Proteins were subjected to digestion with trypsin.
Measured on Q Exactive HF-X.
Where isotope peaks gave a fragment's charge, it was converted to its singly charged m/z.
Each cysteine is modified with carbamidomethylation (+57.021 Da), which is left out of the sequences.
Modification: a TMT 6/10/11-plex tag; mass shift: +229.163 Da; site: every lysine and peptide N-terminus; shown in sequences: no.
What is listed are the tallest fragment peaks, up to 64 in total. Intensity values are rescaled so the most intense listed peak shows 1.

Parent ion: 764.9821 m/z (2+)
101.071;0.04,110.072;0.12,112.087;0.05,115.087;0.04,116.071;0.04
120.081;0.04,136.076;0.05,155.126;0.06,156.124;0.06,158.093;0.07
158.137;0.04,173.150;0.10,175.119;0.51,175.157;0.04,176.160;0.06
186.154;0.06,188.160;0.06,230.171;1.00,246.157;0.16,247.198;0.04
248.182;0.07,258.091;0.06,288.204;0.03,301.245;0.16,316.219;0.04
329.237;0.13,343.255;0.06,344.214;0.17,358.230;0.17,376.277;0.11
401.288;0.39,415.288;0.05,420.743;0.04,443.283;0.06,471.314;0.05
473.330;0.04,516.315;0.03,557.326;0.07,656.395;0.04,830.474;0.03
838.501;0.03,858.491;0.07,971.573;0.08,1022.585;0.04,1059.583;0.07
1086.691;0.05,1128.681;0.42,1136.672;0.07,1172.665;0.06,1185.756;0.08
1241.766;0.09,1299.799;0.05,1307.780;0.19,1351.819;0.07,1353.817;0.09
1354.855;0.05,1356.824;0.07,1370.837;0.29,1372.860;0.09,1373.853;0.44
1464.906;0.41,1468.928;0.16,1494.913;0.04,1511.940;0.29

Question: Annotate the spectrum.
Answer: y1 175.12, y2 288.20, y3 401.29, y4 516.32, y7 1086.69, y8 1185.76, b1 344.21, b2 443.28, b3 557.33, b4 656.40, b6 1128.68, b7 1241.77, b8 1354.86, y1-NH3 158.09, a1 316.22, a2 415.29, imm(R-NH3) 112.09, cleaved tag 230.17

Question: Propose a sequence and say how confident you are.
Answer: NVNVKDILR - very strong

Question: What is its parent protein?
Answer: Lipopolysaccharide-responsive and beige-like anchor protein (LRBA, P50851), residues 1675 to 1683.

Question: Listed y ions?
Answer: y1, y2, y3, y4, y7 and y8.

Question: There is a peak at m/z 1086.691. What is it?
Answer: Peak m/z 1086.691 -> y7: the last 7 residues (NVKDILR), charge 1+.